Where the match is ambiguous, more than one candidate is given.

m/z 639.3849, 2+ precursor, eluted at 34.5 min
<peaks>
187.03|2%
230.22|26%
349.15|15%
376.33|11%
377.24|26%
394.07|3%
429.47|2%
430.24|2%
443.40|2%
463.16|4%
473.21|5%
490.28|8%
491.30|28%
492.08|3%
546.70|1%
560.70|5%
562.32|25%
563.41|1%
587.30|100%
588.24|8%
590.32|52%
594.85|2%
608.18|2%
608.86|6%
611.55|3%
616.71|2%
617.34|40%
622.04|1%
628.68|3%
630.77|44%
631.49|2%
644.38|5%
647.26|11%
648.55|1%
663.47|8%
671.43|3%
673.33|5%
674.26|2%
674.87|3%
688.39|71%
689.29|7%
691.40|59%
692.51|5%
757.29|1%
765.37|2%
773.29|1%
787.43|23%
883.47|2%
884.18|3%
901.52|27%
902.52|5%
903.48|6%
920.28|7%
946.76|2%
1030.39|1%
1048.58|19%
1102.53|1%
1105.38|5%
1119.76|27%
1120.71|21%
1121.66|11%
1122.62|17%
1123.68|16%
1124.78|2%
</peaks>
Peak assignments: 349.15 a1 | 376.33 y1 | 377.24 b1 | 463.16 a2 | 473.21 b2-H2O | 490.28 y2 | 491.30 b2 | 562.32 a3 | 587.30 y3 | 588.24 y3+i | 590.32 b3 | 630.77 precursor-H2O^2 | 663.47 a4 | 671.43 y4-NH3 | 673.33 b4-H2O | 688.39 y4 | 689.29 y4+i | 691.40 b4 | 692.51 b4+i | 787.43 y5 | 901.52 y6 | 902.52 b6
Likeliest peptide: (tmt)-FNVTPNK(tmt)
Posterior probability: 99%
PTMs: a TMT 6/10/11-plex tag on the N-terminus and a TMT 6/10/11-plex tag on K7; Calculated mass: 1276.7545 Da; Error: +0.6 ppm; Matched intensity: 66%; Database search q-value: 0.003; Residues whose order the peaks leave open: none

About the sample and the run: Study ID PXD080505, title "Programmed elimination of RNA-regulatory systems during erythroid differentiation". Species in the dataset: Homo sapiens and Mus musculus. The sample: material: sorted blood reticulocytes; method: TMT multiplexed, SPS-MS3 with FAIMS; fraction: BPRP fraction 03. Digestion enzyme: trypsin. Acquired with CID fragmentation. The fragment scans are low resolution (about ±0.5 m/z).